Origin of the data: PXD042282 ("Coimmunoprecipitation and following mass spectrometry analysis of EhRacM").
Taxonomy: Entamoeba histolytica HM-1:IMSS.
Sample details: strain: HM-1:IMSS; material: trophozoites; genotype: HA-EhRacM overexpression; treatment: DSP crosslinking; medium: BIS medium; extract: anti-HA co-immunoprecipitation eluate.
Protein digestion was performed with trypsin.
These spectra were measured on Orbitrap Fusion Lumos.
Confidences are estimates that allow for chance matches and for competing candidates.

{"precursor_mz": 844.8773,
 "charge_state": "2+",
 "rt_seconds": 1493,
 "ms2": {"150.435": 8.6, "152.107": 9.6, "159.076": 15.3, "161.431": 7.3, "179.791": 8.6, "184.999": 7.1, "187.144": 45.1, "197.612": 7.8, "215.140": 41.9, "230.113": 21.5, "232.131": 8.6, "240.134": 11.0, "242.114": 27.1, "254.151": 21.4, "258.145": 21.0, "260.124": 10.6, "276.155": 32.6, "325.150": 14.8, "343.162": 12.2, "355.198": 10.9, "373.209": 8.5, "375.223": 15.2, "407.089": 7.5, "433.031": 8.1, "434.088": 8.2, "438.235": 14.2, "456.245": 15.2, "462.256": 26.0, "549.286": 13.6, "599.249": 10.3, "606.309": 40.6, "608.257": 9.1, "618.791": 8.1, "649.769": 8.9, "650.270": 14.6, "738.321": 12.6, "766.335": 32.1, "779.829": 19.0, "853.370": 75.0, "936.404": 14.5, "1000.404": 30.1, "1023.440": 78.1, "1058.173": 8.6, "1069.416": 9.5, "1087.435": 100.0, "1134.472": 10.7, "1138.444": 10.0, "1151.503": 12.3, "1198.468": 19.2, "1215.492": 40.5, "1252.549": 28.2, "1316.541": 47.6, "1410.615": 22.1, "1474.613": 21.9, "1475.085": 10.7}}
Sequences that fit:
#1 LTGTTQSM(ox)SC(cam)GSSVEK (99%)
Modifications: oxidation on M8 and carbamidomethylation on C10
Molecular formula: C65H113N19O29S2
Mass error: +0.4 ppm
Protein: Uncharacterized protein (EHI_012340, C4LTM7)
Protein positions: 294-309
Protein's organism: Entamoeba histolytica
Residues the ladder does not order: L1-T2, G3-T4, E15-K16
Assignments:
mz,ion
159.076,internal TG
187.144,a2
215.140,b2
230.113,internal TQ
242.114,internal TGT-18
254.151,b3-18
258.145,y2-18
260.124,internal TGT
276.155,y2
355.198,b4-18
373.209,b4
375.223,y3
456.245,b5-18
462.256,y4
549.286,y5
599.249,y11-18(2+)
606.309,y6
608.257,y11(2+)
649.769,y12-18(2+)
650.270,y12-17(2+)
766.335,y7
779.829,y15-17(2+)
853.370,y8
936.404,y9-64
1000.404,y9
1023.440,y10-64
1069.416,y10-18
1087.435,y10
1151.503,y11-64
1198.468,y11-17
1215.492,y11
1252.549,y12-64
1316.541,y12
1410.615,y14-64
1474.613,y14